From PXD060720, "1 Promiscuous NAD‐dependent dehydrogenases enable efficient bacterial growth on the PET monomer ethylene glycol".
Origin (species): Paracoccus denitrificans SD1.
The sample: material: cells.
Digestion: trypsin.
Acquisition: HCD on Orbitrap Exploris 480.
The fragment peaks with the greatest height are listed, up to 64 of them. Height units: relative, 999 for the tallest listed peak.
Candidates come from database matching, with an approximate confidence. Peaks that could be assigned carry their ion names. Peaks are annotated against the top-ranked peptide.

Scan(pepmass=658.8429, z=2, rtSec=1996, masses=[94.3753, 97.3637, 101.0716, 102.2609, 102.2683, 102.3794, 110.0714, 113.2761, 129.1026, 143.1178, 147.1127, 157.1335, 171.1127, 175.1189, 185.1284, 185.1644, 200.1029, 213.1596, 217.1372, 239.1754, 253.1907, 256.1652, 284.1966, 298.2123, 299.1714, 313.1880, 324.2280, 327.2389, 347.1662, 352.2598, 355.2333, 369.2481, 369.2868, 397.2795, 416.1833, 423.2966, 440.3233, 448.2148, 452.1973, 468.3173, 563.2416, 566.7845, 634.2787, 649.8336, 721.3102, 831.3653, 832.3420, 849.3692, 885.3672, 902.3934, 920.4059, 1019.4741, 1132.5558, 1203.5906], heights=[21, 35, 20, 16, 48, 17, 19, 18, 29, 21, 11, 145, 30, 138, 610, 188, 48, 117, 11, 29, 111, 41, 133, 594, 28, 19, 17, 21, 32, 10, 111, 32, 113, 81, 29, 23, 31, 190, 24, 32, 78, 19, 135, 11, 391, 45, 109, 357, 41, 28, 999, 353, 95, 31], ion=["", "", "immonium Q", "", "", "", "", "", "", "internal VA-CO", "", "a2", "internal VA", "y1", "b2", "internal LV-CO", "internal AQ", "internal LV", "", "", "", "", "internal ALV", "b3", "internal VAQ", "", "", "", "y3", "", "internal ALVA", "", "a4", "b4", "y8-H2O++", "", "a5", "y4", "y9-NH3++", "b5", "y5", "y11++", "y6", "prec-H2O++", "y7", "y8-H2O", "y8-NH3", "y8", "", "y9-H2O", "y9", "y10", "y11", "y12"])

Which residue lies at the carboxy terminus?
That is arginine (R).

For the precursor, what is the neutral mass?
The value is 1315.671 Da, the product of (m/z − 1.00728) and 2.

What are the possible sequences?
LALVAQSADTGDR
Confidence: 99%
Competing matches: n/a

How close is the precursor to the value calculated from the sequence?
We calculate m/z 658.8439, so the error is -1.5 ppm.